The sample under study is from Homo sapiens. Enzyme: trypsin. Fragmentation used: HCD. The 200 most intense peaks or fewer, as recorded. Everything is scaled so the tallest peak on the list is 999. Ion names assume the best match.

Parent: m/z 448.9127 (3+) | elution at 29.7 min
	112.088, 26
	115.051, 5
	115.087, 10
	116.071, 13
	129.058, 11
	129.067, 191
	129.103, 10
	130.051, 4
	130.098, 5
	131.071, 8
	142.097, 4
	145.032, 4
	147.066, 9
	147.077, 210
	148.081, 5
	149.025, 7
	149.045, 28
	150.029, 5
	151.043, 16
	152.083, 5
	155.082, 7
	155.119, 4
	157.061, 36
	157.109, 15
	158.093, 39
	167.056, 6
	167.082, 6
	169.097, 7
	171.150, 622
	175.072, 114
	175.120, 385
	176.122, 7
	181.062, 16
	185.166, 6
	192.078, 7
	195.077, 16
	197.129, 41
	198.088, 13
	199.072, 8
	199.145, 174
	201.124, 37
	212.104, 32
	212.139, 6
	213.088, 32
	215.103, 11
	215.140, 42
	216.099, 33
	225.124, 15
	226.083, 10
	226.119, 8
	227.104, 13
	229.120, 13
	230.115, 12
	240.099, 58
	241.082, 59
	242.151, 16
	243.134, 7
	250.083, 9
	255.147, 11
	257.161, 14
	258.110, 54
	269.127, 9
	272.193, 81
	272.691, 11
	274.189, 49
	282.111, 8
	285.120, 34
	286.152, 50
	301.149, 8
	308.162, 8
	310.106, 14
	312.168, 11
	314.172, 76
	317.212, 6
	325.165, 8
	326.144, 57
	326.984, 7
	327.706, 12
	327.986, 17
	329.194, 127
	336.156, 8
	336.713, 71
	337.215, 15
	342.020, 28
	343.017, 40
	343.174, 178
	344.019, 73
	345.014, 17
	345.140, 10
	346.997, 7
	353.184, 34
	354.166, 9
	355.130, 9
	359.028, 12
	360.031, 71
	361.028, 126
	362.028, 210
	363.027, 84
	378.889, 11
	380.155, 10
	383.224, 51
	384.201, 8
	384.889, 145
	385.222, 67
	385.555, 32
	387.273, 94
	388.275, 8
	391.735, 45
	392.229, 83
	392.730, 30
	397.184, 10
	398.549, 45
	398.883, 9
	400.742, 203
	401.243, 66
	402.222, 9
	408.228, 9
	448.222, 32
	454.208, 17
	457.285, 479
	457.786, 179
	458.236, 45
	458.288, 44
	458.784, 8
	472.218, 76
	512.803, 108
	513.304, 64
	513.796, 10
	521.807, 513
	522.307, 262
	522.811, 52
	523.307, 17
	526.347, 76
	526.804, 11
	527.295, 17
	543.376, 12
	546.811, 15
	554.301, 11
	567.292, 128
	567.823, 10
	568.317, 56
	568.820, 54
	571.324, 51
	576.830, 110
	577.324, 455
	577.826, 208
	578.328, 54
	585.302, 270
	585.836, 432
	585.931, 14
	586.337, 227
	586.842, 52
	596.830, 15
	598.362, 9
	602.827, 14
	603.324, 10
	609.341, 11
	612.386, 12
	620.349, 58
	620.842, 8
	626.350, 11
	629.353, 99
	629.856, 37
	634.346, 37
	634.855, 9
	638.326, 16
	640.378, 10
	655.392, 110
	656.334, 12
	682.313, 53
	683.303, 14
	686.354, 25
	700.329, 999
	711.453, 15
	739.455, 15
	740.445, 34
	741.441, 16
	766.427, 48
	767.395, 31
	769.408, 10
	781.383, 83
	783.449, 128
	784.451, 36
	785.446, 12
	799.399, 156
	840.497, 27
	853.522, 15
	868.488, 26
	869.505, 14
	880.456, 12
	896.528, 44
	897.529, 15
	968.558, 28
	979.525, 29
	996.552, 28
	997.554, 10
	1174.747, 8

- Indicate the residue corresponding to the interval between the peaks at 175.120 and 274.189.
  That is a gap of 99.069, so it matches valine (V) (residue mass 99.068).

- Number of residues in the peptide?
  Number of residues: 11.

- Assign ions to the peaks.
    175.120 y1
  274.189 y2
  387.273 y3
  543.376 y4
  272.193 y4 2+
  336.713 y5 2+
  400.742 y6 2+
  457.285 y7 2+
  521.807 y8 2+
  585.836 y9 2+
  629.353 y10 2+
  175.072 b2
  157.109 y1-H2O
  158.093 y1-NH3
  257.161 y2-NH3
  526.347 y4-NH3
  655.392 y5-NH3
  327.706 y5-H2O 2+
  783.449 y6-NH3
  391.735 y6-H2O 2+
  392.229 y6-NH3 2+
  896.528 y7-NH3
  512.803 y8-H2O 2+
  576.830 y9-H2O 2+
  577.324 y9-NH3 2+
  620.349 y10-H2O 2+
  620.842 y10-NH3 2+
  157.061 b2-H2O
  285.120 b3-H2O
  147.077 a2
  198.088 int SQ-H2O
  215.140 int EI-CO
  216.099 int SQ
  225.124 int EI-H2O
  230.115 int QE-CO
  240.099 int QE-H2O
  242.151 int IQ
  243.134 int EI
  258.110 int QE
  286.152 int ER
  345.140 int SQE
  527.295 int IQER
  112.088 immonium R-NH3
  148.081 a2 13C
  176.122 y1 13C
  337.215 y5 2+ 13C
  388.275 y3 13C
  392.730 y6-NH3 2+ 13C
  401.243 y6 2+ 13C
  457.786 y7 2+ 13C
  458.288 y7 2+ 13C2
  513.304 y8-H2O 2+ 13C
  522.307 y8 2+ 13C
  522.811 y8 2+ 13C2
  577.826 y9-NH3 2+ 13C
  578.328 y9-NH3 2+ 13C2
  586.337 y9 2+ 13C
  586.842 y9 2+ 13C2
  629.856 y10 2+ 13C
  784.451 y6-NH3 13C
  897.529 y7-NH3 13C

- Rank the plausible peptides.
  {"SSQEIQERLVR": "99%"}

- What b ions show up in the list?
  b2.